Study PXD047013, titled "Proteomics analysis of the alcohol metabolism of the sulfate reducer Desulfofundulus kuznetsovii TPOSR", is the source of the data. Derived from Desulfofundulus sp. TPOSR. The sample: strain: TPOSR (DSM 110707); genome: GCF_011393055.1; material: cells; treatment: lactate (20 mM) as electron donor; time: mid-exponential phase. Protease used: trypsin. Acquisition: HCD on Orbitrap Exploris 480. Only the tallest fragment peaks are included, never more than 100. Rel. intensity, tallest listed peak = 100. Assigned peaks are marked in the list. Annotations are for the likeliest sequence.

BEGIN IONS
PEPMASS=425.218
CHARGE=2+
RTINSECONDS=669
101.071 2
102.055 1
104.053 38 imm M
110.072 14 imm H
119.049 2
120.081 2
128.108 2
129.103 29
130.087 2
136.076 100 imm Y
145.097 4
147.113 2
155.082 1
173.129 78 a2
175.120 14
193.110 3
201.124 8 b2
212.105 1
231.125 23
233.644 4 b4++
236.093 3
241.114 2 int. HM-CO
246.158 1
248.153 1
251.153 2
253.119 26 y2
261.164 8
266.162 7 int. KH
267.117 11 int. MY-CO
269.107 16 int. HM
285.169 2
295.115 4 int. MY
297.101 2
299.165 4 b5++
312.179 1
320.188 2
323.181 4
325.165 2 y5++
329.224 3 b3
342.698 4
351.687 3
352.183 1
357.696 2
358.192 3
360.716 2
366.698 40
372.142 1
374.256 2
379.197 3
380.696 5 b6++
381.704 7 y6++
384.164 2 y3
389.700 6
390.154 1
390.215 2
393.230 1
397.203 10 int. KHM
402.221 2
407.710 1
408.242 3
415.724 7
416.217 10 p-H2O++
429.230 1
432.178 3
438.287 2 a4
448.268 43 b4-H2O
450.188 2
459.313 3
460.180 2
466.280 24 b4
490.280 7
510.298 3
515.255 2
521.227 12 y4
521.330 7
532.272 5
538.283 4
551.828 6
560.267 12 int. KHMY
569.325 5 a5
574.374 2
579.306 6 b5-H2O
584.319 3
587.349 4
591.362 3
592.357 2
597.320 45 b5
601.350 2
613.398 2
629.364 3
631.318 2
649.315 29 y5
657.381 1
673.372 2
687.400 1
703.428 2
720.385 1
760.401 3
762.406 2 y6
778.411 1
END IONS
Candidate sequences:
1. SLKHMYA, 98%
Elemental formula: C38H60N10O10S | Calculated mass: 848.4215 Da | Matched intensity: 66% | Bond coverage: 6 of 6 | Source protein: Large ribosomal subunit protein uL18 (rplR, A0A1M6G9C2) | Residues: 36-42 | Neutral mass: 848.421 Da | Specificity: one end was not made by the enzyme | Order not shown by the fragments: none